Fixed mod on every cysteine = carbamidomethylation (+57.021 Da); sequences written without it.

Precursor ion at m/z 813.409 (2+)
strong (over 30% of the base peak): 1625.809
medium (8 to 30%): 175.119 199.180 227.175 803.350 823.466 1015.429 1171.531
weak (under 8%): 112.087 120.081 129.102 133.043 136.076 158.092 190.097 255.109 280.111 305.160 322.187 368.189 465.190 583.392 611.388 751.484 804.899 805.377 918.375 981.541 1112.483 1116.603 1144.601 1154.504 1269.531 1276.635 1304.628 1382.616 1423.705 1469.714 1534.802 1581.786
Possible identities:
  LLIDRPDGTYCFR, 99%
Modified residues: only the fixed ones
Explained intensity: 91%
Bond coverage: 9 of 12
Protein: 60S ribosome subunit biogenesis protein NIP7 homolog (LOC118276620, A0A2H1WEK7)
Species: Spodoptera frugiperda
Residues whose order the peaks leave open: I3-D4, G8-T9
Peaks accounted for: immonium R-17 112.087 | immonium F 120.081 | immonium C(cam) 133.043 | immonium Y 136.076 | y(1)-17 158.092 | y(1) 175.119 | a(2) 199.180 | b(2) 227.175 | y(2)-17 305.160 | y(2) 322.187 | y(3)-17 465.190 | a(5) 583.392 | b(5) 611.388 | y(6) 803.350 | p-17^2 804.899 | b(7) 823.466 | y(7) 918.375 | b(9) 981.541 | y(8) 1015.429 | a(10) 1116.603 | b(10) 1144.601 | y(9)-17 1154.504 | y(9) 1171.531 | y(10)-17 1269.531 | a(11) 1276.635 | b(11) 1304.628 | y(11)-17 1382.616 | p 1625.809

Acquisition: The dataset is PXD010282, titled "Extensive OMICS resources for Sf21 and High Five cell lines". The study's record names Spodoptera frugiperda and Trichoplusia ni. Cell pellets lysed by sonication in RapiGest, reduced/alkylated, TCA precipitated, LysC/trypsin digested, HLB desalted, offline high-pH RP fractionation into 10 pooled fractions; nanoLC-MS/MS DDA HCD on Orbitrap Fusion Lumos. Sample details: strain: Sf21; material: cells; extract: tryptic peptides, high pH reversed-phase prefractionated; method: MaxQuant Andromeda peak list, HCD FTMS. Proteins were proteolysed with trypsin. These are deconvoluted peaks, so an ion of higher charge, the precursor included, can appear at its 1+ m/z.